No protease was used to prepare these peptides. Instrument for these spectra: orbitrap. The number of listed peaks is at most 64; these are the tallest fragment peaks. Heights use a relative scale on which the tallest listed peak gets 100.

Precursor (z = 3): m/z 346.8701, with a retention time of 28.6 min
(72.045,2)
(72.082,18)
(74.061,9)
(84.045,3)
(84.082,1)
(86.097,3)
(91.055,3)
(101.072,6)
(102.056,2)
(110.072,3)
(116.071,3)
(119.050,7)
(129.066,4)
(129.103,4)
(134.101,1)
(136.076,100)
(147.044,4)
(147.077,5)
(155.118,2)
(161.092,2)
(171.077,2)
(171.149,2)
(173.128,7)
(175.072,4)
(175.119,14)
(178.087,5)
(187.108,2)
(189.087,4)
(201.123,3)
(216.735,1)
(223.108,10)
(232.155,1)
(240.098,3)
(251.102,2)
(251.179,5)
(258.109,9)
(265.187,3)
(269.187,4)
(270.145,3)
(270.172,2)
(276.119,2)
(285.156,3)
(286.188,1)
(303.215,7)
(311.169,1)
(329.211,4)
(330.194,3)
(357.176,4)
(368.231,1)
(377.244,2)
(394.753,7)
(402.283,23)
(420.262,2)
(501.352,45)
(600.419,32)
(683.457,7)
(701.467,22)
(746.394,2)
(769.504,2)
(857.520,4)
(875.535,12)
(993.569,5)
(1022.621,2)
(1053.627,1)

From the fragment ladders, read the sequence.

Given a precursor m/z of 346.8701 and a charge of 3+, the neutral mass equals 1037.588 Da.

y-ion series, C-terminus onward, starting at 19.018 (water plus a proton):
y1 175.119: +156.101 = R
y2 303.215: +128.096 = K
y3 402.283: +99.068 = V
y4 501.352: +99.069 = V
y5 600.419: +99.067 = V
y6 701.467: +101.048 = T
y8 875.535: +174.068 = maybe S + S
Spacing between the final y ion and MH+: 163.06 = Y

So far the sequence reads Y[174.068]TVVVKR, with masses in place of the unread parts.

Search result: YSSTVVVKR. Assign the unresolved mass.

SS accounts for the 174.068 gap (calc. 174.064).
Its calculated mass is 1037.587 Da, and the precursor gives 1037.588.

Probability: 99%
Labelled peaks: Y immonium = 136.076, y4 = 501.352, y5 = 600.419, y3 = 402.283, y6 = 701.467, V immonium = 72.082, y1 = 175.119, y8 = 875.535, a2 = 223.108, T immonium = 74.061, SST-H2O internal = 258.109, y7(2+) = 394.753, TV-CO internal = 173.128, y2 = 303.215, y6-H2O = 683.457, y4(2+) = 251.179, SS-CO internal = 147.077, SS internal = 175.072, ST internal = 189.087, y8-H2O = 857.520, TV internal = 201.123, SST internal = 276.119, ST-H2O internal = 171.077, ST-CO internal = 161.092, b2 = 251.102, y2-NH3 = 286.188, K-NH3 immonium = 84.082